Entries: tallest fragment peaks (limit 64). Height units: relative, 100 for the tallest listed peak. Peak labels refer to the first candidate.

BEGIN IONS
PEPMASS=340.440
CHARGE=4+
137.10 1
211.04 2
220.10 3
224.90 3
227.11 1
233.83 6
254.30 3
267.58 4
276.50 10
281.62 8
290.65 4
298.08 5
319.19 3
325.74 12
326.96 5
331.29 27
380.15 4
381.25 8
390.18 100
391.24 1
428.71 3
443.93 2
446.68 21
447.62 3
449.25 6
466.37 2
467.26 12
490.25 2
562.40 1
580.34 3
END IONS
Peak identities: 325.74 y5 2+, 390.18 y6 2+, 446.68 y7 2+, 380.15 b3, 467.26 b4, 580.34 b5, 290.65 b5 2+, 381.25 y6-H2O 2+, 449.25 b4-H2O
Leading candidate: K[Label:13C(6)15N(2)]NESLEDALR[Label:13C(6)15N(4)]R[Label:13C(6)15N(4)]
Confidence in the match: fairly high
Modifications: a heavy SILAC label on K1, a heavy SILAC label on R10 and a heavy SILAC label on R11; Formula: C36[13C]18H95N9[15N]10O20; Explained intensity: 65%; Protein match: Small ribosomal subunit protein bS21 (rpsU, A6QHB8); Order taken from the database: K1-E3, D7-R11

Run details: The analysed material came from Staphylococcus aureus subsp. aureus str. Newman. The protease used was trypsin. Expect fragment mass errors of up to 0.5 m/z.